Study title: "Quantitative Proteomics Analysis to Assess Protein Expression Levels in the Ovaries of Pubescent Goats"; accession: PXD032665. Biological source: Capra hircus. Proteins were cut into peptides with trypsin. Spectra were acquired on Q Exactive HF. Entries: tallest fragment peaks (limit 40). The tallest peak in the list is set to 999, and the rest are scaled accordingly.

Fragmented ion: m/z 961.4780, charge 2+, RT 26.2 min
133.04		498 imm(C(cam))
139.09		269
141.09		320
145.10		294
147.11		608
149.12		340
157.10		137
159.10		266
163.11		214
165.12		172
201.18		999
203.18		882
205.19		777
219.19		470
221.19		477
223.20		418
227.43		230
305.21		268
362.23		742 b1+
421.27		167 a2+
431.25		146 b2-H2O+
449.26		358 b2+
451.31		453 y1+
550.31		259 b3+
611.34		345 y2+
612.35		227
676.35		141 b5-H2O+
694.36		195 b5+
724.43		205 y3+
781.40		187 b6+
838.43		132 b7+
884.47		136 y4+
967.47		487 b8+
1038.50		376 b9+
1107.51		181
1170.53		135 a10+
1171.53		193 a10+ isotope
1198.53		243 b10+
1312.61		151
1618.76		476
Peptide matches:
1. (itraq8)-GSTGSSGEAC(cam)LC(cam)K(itraq8)	very high
PTMs: an iTRAQ 8-plex tag on the N-terminus, carbamidomethylation on C10, carbamidomethylation on C12 and an iTRAQ 8-plex tag on K13; Calculated monoisotopic mass: 1920.9495 Da; Error: -4.2 ppm; Bonds covered: 11 of 12; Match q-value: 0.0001; Observed mass: 1920.941 Da; Order taken from the database: G4-S5